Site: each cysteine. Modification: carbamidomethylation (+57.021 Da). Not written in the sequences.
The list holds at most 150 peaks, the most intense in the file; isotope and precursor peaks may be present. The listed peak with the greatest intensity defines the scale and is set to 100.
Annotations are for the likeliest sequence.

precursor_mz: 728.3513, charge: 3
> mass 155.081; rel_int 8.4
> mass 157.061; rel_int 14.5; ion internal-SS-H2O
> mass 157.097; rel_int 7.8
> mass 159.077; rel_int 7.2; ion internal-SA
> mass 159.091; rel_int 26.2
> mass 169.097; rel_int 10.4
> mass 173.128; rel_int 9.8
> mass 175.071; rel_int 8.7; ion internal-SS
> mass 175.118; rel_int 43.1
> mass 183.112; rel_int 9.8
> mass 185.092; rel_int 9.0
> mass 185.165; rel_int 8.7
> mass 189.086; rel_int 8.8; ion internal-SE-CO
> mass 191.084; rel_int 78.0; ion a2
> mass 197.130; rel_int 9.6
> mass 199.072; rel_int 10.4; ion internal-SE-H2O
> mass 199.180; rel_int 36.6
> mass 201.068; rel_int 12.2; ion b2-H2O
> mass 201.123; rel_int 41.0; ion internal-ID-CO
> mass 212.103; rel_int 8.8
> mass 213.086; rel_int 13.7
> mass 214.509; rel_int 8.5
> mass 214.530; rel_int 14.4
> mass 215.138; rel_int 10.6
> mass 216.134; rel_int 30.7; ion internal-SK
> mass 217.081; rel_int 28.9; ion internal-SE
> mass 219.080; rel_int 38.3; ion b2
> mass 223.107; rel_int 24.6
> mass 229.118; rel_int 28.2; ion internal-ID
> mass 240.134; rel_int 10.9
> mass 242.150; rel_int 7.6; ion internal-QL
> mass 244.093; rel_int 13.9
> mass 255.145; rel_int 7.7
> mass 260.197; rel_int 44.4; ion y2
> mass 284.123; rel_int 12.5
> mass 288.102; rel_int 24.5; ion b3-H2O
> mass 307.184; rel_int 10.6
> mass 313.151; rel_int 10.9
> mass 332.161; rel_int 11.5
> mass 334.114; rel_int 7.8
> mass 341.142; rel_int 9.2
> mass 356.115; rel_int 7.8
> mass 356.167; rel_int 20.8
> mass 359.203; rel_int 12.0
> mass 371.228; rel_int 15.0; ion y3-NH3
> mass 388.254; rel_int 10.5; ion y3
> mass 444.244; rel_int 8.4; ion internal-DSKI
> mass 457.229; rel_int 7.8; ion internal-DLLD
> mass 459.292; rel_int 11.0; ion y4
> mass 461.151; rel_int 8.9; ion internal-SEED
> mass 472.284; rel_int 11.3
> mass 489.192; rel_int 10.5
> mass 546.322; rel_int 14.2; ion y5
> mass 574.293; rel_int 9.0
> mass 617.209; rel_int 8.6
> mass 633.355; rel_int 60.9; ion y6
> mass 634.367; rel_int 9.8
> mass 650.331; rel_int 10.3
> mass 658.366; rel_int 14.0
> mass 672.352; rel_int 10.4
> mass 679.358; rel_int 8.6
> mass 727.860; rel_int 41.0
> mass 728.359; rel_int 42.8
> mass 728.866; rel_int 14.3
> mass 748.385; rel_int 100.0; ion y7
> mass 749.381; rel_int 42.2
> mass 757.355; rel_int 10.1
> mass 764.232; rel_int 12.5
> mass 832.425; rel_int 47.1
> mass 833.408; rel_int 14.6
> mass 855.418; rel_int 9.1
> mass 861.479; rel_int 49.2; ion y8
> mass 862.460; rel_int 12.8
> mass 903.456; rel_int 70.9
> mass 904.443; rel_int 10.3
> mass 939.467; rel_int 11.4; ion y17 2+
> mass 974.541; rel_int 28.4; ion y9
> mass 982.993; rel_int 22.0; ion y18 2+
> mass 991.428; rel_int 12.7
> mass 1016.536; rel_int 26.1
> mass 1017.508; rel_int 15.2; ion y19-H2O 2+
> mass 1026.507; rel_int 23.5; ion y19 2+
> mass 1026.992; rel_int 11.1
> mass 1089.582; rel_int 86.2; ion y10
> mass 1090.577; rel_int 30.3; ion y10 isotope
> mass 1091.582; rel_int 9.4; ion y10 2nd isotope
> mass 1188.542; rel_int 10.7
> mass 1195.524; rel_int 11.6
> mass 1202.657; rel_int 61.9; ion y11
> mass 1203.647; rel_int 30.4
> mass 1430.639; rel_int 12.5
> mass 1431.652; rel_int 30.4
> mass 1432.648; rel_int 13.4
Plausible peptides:
  MSSSEEDSKIDLLDSSAQLK (confidence 0.99)
PTMs: none
Calculated mass: 2182.0311 Da
Precursor mass error: +0.4 ppm
Backbone bonds with an ion: 13 of 19
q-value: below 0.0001
Residues whose order the peaks leave open: S4-K9, L19-K20

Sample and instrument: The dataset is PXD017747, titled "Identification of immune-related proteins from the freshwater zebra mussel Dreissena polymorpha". The sample was taken from Dreissena polymorpha. The study looks for immune proteins of the zebra mussel Dreissena polymorpha by exposing pooled hemolymph ex vivo for 4 h to the protozoan Cryptosporidium parvum or to RNA poly I:C (a virus mimic), against unexposed controls. Hemocytes and plasma were analysed separately by label-free shotgun proteomics, with five replicates per condition and compartment. For digestion, trypsin was used. Measurements were performed with Q Exactive HF as the instrument.